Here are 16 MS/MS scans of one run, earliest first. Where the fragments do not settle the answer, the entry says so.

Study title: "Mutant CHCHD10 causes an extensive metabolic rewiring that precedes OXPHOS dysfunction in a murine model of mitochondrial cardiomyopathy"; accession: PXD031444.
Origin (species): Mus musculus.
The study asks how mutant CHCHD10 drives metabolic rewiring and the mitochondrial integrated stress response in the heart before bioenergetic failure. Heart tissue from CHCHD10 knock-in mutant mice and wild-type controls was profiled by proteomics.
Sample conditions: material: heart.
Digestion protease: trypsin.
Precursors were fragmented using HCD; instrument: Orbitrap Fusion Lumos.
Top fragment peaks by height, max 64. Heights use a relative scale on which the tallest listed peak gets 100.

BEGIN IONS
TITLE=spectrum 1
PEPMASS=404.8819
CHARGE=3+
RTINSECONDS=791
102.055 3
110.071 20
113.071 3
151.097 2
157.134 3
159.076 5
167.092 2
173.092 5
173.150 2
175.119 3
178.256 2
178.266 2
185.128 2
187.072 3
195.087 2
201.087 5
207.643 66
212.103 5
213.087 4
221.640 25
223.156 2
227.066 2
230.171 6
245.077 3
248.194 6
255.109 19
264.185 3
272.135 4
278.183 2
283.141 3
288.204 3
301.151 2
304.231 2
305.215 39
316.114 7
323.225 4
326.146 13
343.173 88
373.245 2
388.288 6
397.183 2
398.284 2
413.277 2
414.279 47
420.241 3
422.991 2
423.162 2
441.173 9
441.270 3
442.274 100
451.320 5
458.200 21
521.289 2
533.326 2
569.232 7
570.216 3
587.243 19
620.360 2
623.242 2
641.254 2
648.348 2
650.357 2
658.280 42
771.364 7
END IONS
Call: [+304.2071]-HIAEDAD[-18.0106]R - 90%
PTMs: a TMTpro tag on the N-terminus and dehydration on D7
Precursor mass error: +1.6 ppm
Bonds covered: 7 of 7
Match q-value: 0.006
Precursor neutral mass: 1211.624 Da
Residues whose order the peaks leave open: none
Fragment matches: 102.055 = imm. E; 110.071 = imm. H; 157.134 = internal IA-CO; 159.076 = internal DA-CO; 173.092 = internal AE-CO; 175.119 = y1; 185.128 = internal IA; 187.072 = internal DA; 201.087 = internal AE; 221.640 = b1++; 227.066 = internal ED-H2O; 245.077 = internal ED; 255.109 = y2-NH3; 272.135 = y2; 278.183 = b2++; 305.215 = intact tag; 316.114 = internal AED; 326.146 = y3-NH3; 343.173 = y3; 414.279 = a1; 441.173 = y4-NH3; 442.274 = b1; 458.200 = y4; 569.232 = y5-H2O; 570.216 = y5-NH3; 587.243 = y5; 641.254 = y6-NH3; 658.280 = y6; 771.364 = y7

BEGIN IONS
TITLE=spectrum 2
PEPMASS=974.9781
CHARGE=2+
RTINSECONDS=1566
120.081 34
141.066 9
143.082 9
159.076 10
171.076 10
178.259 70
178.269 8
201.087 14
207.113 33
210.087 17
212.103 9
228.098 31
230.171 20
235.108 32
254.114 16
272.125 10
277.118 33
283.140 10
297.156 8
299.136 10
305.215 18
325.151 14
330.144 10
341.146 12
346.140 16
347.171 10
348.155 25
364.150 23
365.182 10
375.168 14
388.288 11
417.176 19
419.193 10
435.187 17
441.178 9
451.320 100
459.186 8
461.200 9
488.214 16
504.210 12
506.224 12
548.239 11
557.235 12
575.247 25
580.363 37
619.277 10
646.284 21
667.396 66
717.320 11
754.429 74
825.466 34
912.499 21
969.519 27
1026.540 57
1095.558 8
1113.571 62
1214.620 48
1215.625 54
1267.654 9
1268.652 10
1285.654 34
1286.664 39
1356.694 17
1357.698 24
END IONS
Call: GTSFEAAATSGGSASSEK[+304.2071] - 99%
PTMs: a TMTpro tag on K18
Precursor mass error: +3.6 ppm
Bonds covered: 13 of 17
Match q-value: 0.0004
Precursor neutral mass: 1947.942 Da
Residues whose order the peaks leave open: G1-T2, S3-A6
Fragment matches: 120.081 = imm. F; 141.066 = b2-H2O; 143.082 = internal AA; 159.076 = b2; 201.087 = internal EA; 207.113 = internal SF-CO; 228.098 = b3-H2O; 235.108 = internal SF; 254.114 = internal EAA-H2O; 272.125 = internal EAA; 277.118 = internal FE; 305.215 = intact tag; 330.144 = internal FEA-H2O; 346.140 = internal SFE-H2O; 348.155 = internal FEA; 364.150 = internal SFE; 375.168 = b4-H2O; 419.193 = internal FEAA; 435.187 = internal SFEA; 451.320 = y1; 504.210 = b5-H2O; 575.247 = b6-H2O; 580.363 = y2; 646.284 = b7-H2O; 667.396 = y3; 717.320 = b8-H2O; 754.429 = y4; 825.466 = y5; 912.499 = y6; 969.519 = y7; 1026.540 = y8; 1095.558 = y9-H2O; 1113.571 = y9; 1214.620 = y10; 1215.625 = y10 iso1; 1267.654 = y11-H2O; 1268.652 = y11-H2O iso1; 1285.654 = y11; 1286.664 = y11 iso1; 1356.694 = y12; 1357.698 = y12 iso1

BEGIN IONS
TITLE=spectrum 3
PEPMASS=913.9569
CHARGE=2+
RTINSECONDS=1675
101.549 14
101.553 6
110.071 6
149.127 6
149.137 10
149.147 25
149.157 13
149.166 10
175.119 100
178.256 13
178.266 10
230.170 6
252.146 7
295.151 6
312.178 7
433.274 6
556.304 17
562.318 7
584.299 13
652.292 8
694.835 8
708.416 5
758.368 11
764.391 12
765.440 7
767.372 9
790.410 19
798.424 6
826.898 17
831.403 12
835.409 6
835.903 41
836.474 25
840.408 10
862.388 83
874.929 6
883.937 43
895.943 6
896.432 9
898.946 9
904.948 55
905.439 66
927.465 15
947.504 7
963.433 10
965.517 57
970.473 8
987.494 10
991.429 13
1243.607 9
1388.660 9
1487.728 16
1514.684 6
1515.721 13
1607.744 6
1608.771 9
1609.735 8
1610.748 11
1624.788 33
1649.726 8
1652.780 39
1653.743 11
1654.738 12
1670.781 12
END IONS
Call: [+304.2071]-QEYDEAGPSIVHR, carrying a sodium ion in place of a proton (+21.982 Da) at an undetermined site - 90%
Precursor neutral mass: 1825.899 Da
Fragment matches: 110.071 = imm. H; 175.119 = y1; 295.151 = y2-NH3; 312.178 = y2; 433.274 = b1; 556.304 = a2; 584.299 = b2; 708.416 = y6; 765.440 = y7; 826.898 = b12++; 836.474 = y8; 862.388 = b4; 904.948 = parent-H2O++; 905.439 = parent-NH3++; 947.504 = y9-H2O; 963.433 = a5; 965.517 = y9; 991.429 = b5; 1243.607 = y11; 1487.728 = a11; 1515.721 = b11; 1624.788 = a12; 1652.780 = b12

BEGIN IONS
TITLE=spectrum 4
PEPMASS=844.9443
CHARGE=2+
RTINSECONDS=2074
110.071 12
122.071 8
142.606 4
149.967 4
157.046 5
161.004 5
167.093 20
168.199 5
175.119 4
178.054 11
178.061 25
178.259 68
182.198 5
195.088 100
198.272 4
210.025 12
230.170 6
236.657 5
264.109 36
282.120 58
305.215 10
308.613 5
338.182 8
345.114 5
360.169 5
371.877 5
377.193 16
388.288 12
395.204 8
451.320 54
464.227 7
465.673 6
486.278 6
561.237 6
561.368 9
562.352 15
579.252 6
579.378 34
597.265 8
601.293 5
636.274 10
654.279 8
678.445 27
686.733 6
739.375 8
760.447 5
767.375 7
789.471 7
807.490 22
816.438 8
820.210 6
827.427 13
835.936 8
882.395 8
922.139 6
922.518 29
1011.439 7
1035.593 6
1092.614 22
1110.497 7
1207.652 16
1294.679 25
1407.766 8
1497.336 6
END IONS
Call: GHSLSDGLDEVQK[+304.2071] - 99%
PTMs: a TMTpro tag on K13
Precursor mass error: +2.3 ppm
Bonds covered: 12 of 12
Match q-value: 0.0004
Precursor neutral mass: 1687.874 Da
Residues whose order the peaks leave open: none
Fragment matches: 110.071 = imm. H; 167.093 = a2; 195.088 = b2; 264.109 = b3-H2O; 282.120 = b3; 305.215 = intact tag; 338.182 = internal HSL; 377.193 = b4-H2O; 395.204 = b4; 451.320 = y1; 464.227 = b5-H2O; 561.368 = y2-H2O; 562.352 = y2-NH3; 579.252 = b6-H2O; 579.378 = y2; 597.265 = b6; 636.274 = b7-H2O; 654.279 = b7; 678.445 = y3; 739.375 = a8; 767.375 = b8; 789.471 = y4-H2O; 807.490 = y4; 816.438 = y12++; 835.936 = parent-H2O++; 882.395 = b9; 922.518 = y5; 1011.439 = b10; 1035.593 = y6; 1092.614 = y7; 1110.497 = b11; 1207.652 = y8; 1294.679 = y9; 1407.766 = y10

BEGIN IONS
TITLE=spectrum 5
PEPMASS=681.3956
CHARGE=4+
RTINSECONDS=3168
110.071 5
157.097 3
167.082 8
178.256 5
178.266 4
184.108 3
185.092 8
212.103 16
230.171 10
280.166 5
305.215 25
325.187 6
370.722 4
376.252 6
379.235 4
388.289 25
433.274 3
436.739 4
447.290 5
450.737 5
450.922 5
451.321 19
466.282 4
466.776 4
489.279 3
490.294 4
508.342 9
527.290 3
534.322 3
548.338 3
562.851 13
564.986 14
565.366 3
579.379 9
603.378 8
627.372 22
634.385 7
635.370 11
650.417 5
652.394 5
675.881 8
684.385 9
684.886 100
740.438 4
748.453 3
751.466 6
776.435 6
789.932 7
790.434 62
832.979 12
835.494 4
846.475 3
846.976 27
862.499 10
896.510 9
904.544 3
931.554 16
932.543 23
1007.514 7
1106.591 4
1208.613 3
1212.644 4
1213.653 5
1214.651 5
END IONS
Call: [+304.2071]-AASGTK[+304.2071]EDPNLVPS[-18.0106]ISNK[+304.2071] - 85%; else something unlisted - 15%
PTMs: a TMTpro tag on the N-terminus, a TMTpro tag on K6, dehydration on S14 and a TMTpro tag on K18
Precursor mass error: +1.8 ppm
Bonds covered: 12 of 17
Precursor neutral mass: 2721.553 Da
Residues whose order the peaks leave open: G4-K6, P9-N10, P13-I15
Fragment matches: 167.082 = internal PS[-18.0106]; 184.108 = internal PN-CO; 212.103 = internal PN; 280.166 = internal PS[-18.0106]I; 305.215 = intact tag; 325.187 = internal PNL; 376.252 = b1; 379.235 = internal LVPS[-18.0106]; 447.290 = b2; 451.321 = y1; 466.282 = y6++; 534.322 = b3; 548.338 = y2-NH3; 562.851 = b6++; 565.366 = y2; 627.372 = b7++; 634.385 = y3-H2O; 635.370 = y3-NH3; 652.394 = y3; 675.881 = b8-H2O++; 684.886 = b8++; 748.453 = y4-NH3; 790.434 = b10++; 846.976 = b11++; 896.510 = b12++; 931.554 = y6

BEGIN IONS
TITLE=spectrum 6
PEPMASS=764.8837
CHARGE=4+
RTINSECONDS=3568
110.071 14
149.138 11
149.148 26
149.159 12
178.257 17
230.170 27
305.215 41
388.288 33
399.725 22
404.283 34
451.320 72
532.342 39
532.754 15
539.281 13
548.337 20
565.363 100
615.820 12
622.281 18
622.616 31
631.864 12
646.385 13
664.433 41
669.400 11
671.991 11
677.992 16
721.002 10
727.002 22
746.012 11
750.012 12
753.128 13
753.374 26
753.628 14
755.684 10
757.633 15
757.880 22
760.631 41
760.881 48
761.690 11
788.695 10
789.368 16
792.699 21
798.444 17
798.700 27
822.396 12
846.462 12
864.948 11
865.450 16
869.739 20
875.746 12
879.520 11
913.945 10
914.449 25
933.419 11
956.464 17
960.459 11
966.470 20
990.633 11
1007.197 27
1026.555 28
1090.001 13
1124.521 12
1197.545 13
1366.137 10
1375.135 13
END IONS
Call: [+304.2071]-VQHELDEAEERADIAESQVNK[+304.2071] + a calcium ion in place of two protons (+37.947 Da) (site open) - 90%
Precursor neutral mass: 3055.506 Da
Fragment matches: 110.071 = imm. H; 305.215 = intact tag; 399.725 = b4++; 404.283 = b1; 451.320 = y1; 532.342 = b2; 548.337 = y2-NH3; 565.363 = y2; 622.281 = b13+++; 622.616 = b13+++ iso1; 664.433 = y3; 669.400 = b3; 755.684 = b17+++; 760.631 = parent-NH3++++; 760.881 = parent-NH3++++ iso1; 798.444 = b4; 879.520 = y5; 1026.555 = b6

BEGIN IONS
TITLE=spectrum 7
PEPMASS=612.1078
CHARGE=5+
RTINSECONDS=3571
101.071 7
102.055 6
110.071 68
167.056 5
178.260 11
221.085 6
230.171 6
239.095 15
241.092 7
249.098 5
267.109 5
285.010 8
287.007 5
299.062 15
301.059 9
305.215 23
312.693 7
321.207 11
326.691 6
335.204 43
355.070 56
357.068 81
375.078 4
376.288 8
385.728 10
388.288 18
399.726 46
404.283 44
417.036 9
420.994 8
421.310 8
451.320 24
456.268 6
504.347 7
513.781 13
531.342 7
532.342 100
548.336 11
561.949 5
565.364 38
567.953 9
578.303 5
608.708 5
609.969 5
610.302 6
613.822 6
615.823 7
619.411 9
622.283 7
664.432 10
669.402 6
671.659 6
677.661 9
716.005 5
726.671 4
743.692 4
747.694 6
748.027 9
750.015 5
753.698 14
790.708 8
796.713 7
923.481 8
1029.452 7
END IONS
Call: [+304.2071]-VQHELDEAEERADIAESQVNK[+304.2071] plus a calcium ion in place of two protons (+37.947 Da), site not determined - 90%
Precursor neutral mass: 3055.503 Da
Fragment matches: 101.071 = imm. Q; 102.055 = imm. E; 110.071 = imm. H; 249.098 = internal HE-H2O; 267.109 = internal HE; 305.215 = intact tag; 326.691 = b3-NH3++; 335.204 = b3++; 376.288 = a1; 399.726 = b4++; 404.283 = b1; 451.320 = y1; 456.268 = b5++; 504.347 = a2; 513.781 = b6++; 532.342 = b2; 548.336 = y2-NH3; 565.364 = y2; 567.953 = y12+++; 578.303 = b7++; 608.708 = parent-NH3^5; 613.822 = b8++; 615.823 = y8++; 664.432 = y3; 669.402 = b3; 677.661 = y15+++; 716.005 = y16+++; 726.671 = b16+++; 753.698 = y17+++; 796.713 = y18+++

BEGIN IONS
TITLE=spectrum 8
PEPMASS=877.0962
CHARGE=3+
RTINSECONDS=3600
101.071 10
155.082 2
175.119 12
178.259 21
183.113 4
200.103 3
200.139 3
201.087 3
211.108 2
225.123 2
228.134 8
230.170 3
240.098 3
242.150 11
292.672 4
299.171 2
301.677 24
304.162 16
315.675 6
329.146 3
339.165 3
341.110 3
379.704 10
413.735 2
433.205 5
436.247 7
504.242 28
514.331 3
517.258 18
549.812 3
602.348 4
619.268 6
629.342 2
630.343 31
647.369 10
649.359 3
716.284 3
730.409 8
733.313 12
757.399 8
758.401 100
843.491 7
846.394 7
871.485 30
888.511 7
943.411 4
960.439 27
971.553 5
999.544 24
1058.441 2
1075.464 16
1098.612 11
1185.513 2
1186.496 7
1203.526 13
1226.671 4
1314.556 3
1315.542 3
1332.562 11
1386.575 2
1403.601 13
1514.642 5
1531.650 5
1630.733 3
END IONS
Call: unidentified
Precursor neutral mass: 2628.267 Da

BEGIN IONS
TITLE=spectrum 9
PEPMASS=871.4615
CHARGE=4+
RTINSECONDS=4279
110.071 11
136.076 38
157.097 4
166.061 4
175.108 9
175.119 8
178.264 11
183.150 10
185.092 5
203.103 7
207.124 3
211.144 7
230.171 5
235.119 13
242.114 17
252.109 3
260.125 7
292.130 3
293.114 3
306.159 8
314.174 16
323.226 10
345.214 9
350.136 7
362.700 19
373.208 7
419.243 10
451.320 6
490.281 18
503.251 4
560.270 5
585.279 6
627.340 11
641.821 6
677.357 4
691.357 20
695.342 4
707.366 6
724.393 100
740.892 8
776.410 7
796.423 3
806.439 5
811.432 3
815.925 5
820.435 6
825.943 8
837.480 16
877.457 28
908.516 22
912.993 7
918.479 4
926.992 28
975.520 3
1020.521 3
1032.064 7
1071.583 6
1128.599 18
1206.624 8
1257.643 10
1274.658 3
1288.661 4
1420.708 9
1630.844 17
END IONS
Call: [+304.2071]-TTGIVLD[-18.0106]SGDGVTHNVPIYEGYALPHAIMR - 20%; else [+304.2071]-TTGIVLDSGD[-18.0106]GVTHNVPIYEGYALPHAIMR - 20%; else [+304.2071]-TTGIVLDS[-18.0106]GDGVTHNVPIYEGYALPHAIMR - 10%; else [+304.2071]-T[-18.0106]TGIVLDSGDGVTHNVPIYEGYALPHAIMR - 10%; else something unlisted - 40%
Precursor neutral mass: 3481.817 Da
Fragment matches for the first candidate: 110.071 = imm. H; 136.076 = imm. Y; 157.097 = internal GV; 175.119 = y1; 183.150 = internal PI-CO; 207.124 = internal PH-CO; 211.144 = internal PI; 235.119 = internal PH; 252.109 = internal HN; 292.130 = internal GYA; 293.114 = internal YE; 306.159 = y2; 314.174 = y5++; 350.136 = internal YEG; 362.700 = y6++; 419.243 = y3; 490.281 = y4; 503.251 = internal PIYE; 560.270 = internal PIYEG; 627.340 = y5; 707.366 = y6-NH3; 724.393 = y6; 811.432 = b14-H2O++; 815.925 = y14++; 820.435 = b14++; 837.480 = y7; 877.457 = b15++; 908.516 = y8; 918.479 = b16-NH3++; 926.992 = b16++; 975.520 = b17++; 1032.064 = b18++; 1071.583 = y9; 1128.599 = y10; 1206.624 = b21++; 1257.643 = y11; 1420.708 = y12; 1630.844 = y14

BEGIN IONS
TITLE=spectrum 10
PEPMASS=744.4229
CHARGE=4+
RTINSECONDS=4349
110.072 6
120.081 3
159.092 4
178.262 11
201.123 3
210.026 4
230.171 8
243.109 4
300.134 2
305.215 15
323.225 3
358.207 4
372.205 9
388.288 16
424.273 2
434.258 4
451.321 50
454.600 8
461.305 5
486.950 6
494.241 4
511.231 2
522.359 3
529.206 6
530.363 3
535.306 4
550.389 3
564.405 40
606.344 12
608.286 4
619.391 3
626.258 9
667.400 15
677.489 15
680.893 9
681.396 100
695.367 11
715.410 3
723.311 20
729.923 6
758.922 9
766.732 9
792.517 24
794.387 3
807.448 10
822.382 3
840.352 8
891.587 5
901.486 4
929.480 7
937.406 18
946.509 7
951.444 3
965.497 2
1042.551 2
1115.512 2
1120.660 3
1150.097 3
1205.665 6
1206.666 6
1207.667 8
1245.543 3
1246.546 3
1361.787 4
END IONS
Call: [+304.2071]-ETAHWK[+304.2071]PPPW[+15.9949]NDVDILK[+304.2071] - 50%; else [+304.2071]-ETAHWK[+304.2071]PPP[+15.9949]WNDVDILK[+304.2071] - 10%; else [+304.2071]-ETAHWK[+304.2071]PP[+15.9949]PWNDVDILK[+304.2071] - 10%; else something unlisted - 30%
Precursor neutral mass: 2973.662 Da
Fragment matches for the first candidate: 110.072 = imm. H; 159.092 = imm. W; 300.134 = internal PW[+15.9949]; 305.215 = intact tag; 372.205 = b4++; 434.258 = b1; 451.321 = y1; 454.600 = b6+++; 486.950 = b7+++; 494.241 = internal PPPW[+15.9949]; 511.231 = internal PPW[+15.9949]N; 529.206 = internal PW[+15.9949]ND; 530.363 = internal K[+304.2071]P; 535.306 = b2; 564.405 = y2; 606.344 = b3; 608.286 = internal PPPW[+15.9949]N; 619.391 = internal WK[+304.2071]; 626.258 = internal PPW[+15.9949]ND; 677.489 = y3; 681.396 = b6++; 695.367 = b12+++; 723.311 = internal PPPW[+15.9949]ND; 729.923 = b7++; 758.922 = y10++; 766.732 = b14+++; 792.517 = y4; 807.448 = y11++; 891.587 = y5; 901.486 = a5; 929.480 = b5; 1042.551 = b12++; 1120.660 = y7; 1361.787 = b6

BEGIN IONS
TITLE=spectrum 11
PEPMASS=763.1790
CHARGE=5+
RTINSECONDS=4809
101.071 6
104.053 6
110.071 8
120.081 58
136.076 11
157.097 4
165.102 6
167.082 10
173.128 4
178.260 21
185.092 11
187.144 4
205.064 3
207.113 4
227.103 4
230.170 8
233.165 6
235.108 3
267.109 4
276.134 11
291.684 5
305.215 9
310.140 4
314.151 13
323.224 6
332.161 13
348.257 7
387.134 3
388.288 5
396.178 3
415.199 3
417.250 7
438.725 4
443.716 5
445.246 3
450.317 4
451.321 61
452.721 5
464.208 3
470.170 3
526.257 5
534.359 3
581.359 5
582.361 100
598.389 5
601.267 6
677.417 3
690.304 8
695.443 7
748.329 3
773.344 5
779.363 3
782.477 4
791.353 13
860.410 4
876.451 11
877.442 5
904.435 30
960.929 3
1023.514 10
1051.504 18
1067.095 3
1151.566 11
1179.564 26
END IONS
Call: FRC[+57.0215]PETLFQPSFIGM[+15.9949]ESAGIHETTYNSIMK[+304.2071] - 75%; else FRC[+57.0215]PETLFQPSFIGMESAGIH[+15.9949]ETTYNSIMK[+304.2071] - 10%; else something unlisted - 15%
Precursor neutral mass: 3810.859 Da
Fragment matches for the first candidate: 101.071 = imm. Q; 104.053 = imm. M; 110.071 = imm. H; 120.081 = imm. F; 136.076 = imm. Y; 157.097 = internal PS-CO; 167.082 = internal PS-H2O; 185.092 = internal PS; 205.064 = internal GM[+15.9949]; 207.113 = internal SF-CO; 227.103 = internal PE; 235.108 = internal SF; 267.109 = internal HE; 276.134 = internal FQ; 291.684 = y2++; 305.215 = intact tag; 314.151 = internal PSF-H2O; 332.161 = internal PSF; 387.134 = internal C[+57.0215]PE; 396.178 = b6++; 443.716 = b7-H2O++; 445.246 = internal PSFI; 451.321 = y1; 452.721 = b7++; 464.208 = b3; 526.257 = b8++; 582.361 = y2; 690.304 = b5; 695.443 = y3; 773.344 = b6-H2O; 782.477 = y4; 791.353 = b6; 876.451 = y13-NH3++; 904.435 = b7; 1023.514 = a8; 1051.504 = b8; 1151.566 = y18++; 1179.564 = b9

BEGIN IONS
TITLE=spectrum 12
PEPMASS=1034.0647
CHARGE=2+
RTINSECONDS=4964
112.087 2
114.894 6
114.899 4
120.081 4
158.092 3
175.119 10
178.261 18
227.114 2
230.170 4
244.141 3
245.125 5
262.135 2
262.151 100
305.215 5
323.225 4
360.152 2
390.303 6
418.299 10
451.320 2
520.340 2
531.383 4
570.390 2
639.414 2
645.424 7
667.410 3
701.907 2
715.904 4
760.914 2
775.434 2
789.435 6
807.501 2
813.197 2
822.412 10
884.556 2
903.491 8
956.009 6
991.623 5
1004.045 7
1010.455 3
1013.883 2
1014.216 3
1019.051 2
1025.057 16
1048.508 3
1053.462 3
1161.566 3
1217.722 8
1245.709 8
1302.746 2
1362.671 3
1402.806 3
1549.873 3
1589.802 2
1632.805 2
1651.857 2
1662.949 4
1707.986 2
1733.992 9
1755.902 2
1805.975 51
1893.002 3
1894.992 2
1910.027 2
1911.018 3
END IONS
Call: [+304.2071]-ILNPAAIPEGQFIDSR, carrying a sodium ion in place of a proton (+21.982 Da) at an undetermined site - 90%
Precursor neutral mass: 2066.115 Da
Fragment matches: 112.087 = imm. R-NH3; 120.081 = imm. F; 158.092 = y1-NH3; 175.119 = y1; 244.141 = y2-H2O; 245.125 = y2-NH3; 262.151 = y2; 305.215 = intact tag; 360.152 = y3-NH3; 390.303 = a1; 418.299 = b1; 531.383 = b2; 645.424 = b3; 822.412 = y7; 884.556 = b6; 1025.057 = parent-H2O++; 1053.462 = y9-NH3; 1217.722 = a9; 1245.709 = b9; 1302.746 = b10; 1632.805 = y15-NH3; 1805.975 = b14; 1893.002 = b15

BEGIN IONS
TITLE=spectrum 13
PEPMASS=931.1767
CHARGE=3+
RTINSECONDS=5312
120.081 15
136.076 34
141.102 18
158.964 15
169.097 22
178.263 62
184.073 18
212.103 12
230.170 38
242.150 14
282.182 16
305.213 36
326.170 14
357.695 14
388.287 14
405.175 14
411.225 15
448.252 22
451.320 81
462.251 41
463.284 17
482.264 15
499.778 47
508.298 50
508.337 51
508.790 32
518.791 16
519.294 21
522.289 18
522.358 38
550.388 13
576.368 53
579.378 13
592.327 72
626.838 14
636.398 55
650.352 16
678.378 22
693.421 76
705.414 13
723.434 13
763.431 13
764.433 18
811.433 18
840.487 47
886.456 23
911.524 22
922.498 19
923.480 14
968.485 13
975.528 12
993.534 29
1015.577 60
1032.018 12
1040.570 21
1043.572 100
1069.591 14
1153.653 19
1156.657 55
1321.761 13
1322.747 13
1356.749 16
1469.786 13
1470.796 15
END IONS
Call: [+304.2071]-GTLEDQIIQ[-17.0265]ANPALEAFGNAK[+304.2071] - 30%; else [+304.2071]-GTLEDQ[-17.0265]IIQANPALEAFGNAK[+304.2071] - 20%; else [+304.2071]-GTLEDQIIQAN[-17.0265]PALEAFGNAK[+304.2071] - 15%; else something unlisted - 35%
Precursor neutral mass: 2790.508 Da
Fragment matches for the first candidate: 120.081 = imm. F; 282.182 = internal PAL; 305.213 = intact tag; 405.175 = internal EAFG; 411.225 = internal PALE; 451.320 = y1; 463.284 = b2; 482.264 = internal PALEA; 522.358 = y2; 576.368 = b3; 636.398 = y3; 693.421 = y4; 705.414 = b4; 840.487 = y5; 911.524 = y6; 922.498 = y15++; 1040.570 = y7; 1043.572 = b7-H2O; 1153.653 = y8; 1156.657 = b8-H2O; 1321.761 = y10; 1356.749 = b10; 1470.796 = b11

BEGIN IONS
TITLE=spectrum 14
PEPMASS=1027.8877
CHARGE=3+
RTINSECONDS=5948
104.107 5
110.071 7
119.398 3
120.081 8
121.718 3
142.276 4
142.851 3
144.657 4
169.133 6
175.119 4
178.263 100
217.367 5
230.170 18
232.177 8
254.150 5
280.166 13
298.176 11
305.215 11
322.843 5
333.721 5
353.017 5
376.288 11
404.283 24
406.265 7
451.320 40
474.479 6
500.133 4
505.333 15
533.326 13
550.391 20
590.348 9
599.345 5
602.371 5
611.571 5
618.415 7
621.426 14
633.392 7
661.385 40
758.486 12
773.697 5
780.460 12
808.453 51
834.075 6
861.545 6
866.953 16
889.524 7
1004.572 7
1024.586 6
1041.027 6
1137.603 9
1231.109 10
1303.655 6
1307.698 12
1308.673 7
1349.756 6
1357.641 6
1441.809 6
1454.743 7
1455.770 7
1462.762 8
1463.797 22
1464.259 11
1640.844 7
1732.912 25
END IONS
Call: [+304.2071]-VEGAFPVTMLPGDGVGPELMHAVK[+304.2071] and a sodium ion in place of a proton (+21.982 Da), position not fixed by the fragments - 90%
Precursor neutral mass: 3080.641 Da
Fragment matches: 110.071 = imm. H; 120.081 = imm. F; 254.150 = internal VGP; 280.166 = internal PVT-H2O; 298.176 = internal PVT; 305.215 = intact tag; 376.288 = a1; 404.283 = b1; 451.320 = y1; 505.333 = a2; 533.326 = b2; 550.391 = y2; 590.348 = b3; 621.426 = y3; 633.392 = a4; 661.385 = b4; 758.486 = y4; 780.460 = a5; 808.453 = b5; 866.953 = y14++; 889.524 = y5; 1004.572 = b7; 1137.603 = y19++; 1231.109 = b21++; 1307.698 = y9; 1349.756 = b10; 1463.797 = y11; 1732.912 = y14

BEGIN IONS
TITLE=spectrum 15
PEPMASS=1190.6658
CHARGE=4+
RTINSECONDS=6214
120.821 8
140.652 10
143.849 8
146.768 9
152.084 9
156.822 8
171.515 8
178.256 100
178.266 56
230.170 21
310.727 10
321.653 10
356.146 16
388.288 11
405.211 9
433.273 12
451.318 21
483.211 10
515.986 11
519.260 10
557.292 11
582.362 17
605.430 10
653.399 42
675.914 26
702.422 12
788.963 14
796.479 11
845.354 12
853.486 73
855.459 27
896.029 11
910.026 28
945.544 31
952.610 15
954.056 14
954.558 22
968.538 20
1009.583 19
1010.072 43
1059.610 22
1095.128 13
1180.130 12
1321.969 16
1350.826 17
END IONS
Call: [+304.2071]-QSK[+304.2071]PVTTPEEIAQVATISANGDK[+304.2071]DIGNIISDAMK[+304.2071] via the M+1 peak - 45%; else [+304.2071]-QSK[+304.2071]PVTTPEEIAQVATISAN[+0.9840]GDK[+304.2071]DIGNIISDAMK[+304.2071] - 25%; else [+304.2071]-QSK[+304.2071]PVTTPEEIAQ[+0.9840]VATISANGDK[+304.2071]DIGNIISDAMK[+304.2071] - 15%; else something unlisted - 15%
Precursor neutral mass: 4758.634 Da (M+1 peak)
Fragment matches for the first candidate: 356.146 = internal PEE; 433.273 = b1; 451.318 = y1; 582.362 = y2; 653.399 = y3; 675.914 = b7++; 788.963 = b9++; 853.486 = b10++; 855.459 = y5; 910.026 = b11++; 945.544 = b12++; 952.610 = b3; 968.538 = y6; 1009.583 = b13++; 1350.826 = b7

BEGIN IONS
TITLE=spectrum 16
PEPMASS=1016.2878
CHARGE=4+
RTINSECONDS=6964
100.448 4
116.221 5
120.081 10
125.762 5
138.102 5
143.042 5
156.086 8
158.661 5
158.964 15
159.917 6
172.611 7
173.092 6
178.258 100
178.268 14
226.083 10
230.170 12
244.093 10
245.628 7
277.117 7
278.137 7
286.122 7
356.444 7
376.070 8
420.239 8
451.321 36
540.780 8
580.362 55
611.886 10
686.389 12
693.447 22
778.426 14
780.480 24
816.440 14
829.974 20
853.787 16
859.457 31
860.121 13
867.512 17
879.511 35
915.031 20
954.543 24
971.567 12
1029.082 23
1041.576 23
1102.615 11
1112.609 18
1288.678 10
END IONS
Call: DIK[+304.2071]EK[+304.2071]LC[+57.0215]YVALDFENEMATAASSSSLEK[+304.2071] - 99%
PTMs: a TMTpro tag on K3, a TMTpro tag on K5, carbamidomethylation on C7 and a TMTpro tag on K28
Precursor mass error: +1.5 ppm
Bonds covered: 18 of 27
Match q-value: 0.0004
Precursor neutral mass: 4061.122 Da
Residues whose order the peaks leave open: D1-K5, L6-Y8, M17-A20
Fragment matches: 120.081 = imm. F; 173.092 = internal AT; 226.083 = internal EN-H2O; 244.093 = internal EN; 277.117 = internal FE; 451.321 = y1; 580.362 = y2; 611.886 = b5++; 686.389 = b12+++; 693.447 = y3; 778.426 = b14+++; 780.480 = y4; 816.440 = b15+++; 829.974 = b8++; 859.457 = b16+++; 867.512 = y5; 879.511 = b9++; 915.031 = b10++; 954.543 = y6; 971.567 = b11++; 1029.082 = b12++; 1041.576 = y7; 1102.615 = b13++; 1112.609 = y8; 1288.678 = b16++